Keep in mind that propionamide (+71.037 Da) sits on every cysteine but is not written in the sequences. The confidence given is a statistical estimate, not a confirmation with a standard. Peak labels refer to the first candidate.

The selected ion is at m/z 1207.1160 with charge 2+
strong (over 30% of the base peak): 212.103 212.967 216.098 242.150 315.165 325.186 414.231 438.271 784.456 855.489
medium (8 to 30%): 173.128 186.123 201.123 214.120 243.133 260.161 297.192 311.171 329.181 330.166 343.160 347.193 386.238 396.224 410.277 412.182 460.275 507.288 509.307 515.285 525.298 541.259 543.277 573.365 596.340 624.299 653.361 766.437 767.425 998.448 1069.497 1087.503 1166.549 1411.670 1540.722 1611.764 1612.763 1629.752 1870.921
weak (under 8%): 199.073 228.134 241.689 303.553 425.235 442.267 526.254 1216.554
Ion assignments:
784.456  y_7
325.186  int PNI
216.098  int SQ
212.103  int PN
438.271  int PNIL
414.231  b_4
242.150  y_2-H2O
315.165  b_3
855.489  y_8
1629.752  b_16
243.133  y_2-NH3
543.277  b_5
260.161  y_2
347.193  y_3
1612.763  b_16-NH3
653.361  int PNILSQ
1611.764  b_16-H2O
1870.921  y_18
173.128  a_2
343.160  int NVE
201.123  b_2
386.238  a_4
396.224  b_4-H2O
541.259  int PDGTGL
186.123  int NV-CO
525.298  int PNILS
329.181  y_3-H2O
330.166  y_3-NH3
766.437  y_7-H2O
460.275  y_4
1540.722  b_15-H2O
214.120  int NV
767.425  y_7-NH3
573.365  y_5
1166.549  b_12-H2O
442.267  y_4-H2O
228.134  int LN
526.254  b_5-NH3
Assignment: SLNVEPDGTGLTCSLAPNILSQL
P(correct): 90%
Chemical formula: C103H173N27O37S | Calculated mass: 2412.2206 Da | Precursor mass error: -1.3 ppm | Intensity explained: 79% | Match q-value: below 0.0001 | From protein: Peroxiredoxin-5, mitochondrial (PRDX5, Q9BGI1) | Residues: 197-219 | Protein's organism: Bos taurus | Observed mass: 2412.217 Da

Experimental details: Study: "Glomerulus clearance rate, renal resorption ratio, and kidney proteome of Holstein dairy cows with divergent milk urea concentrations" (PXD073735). Material from Bos taurus was analysed. Experimental condition: strain: German Holstein; material: kidney cortex and medulla; medium: total mixed ration, 15% crude protein. The peptides come from proteins digested with trypsin. Which instrument? Q Exactive HF.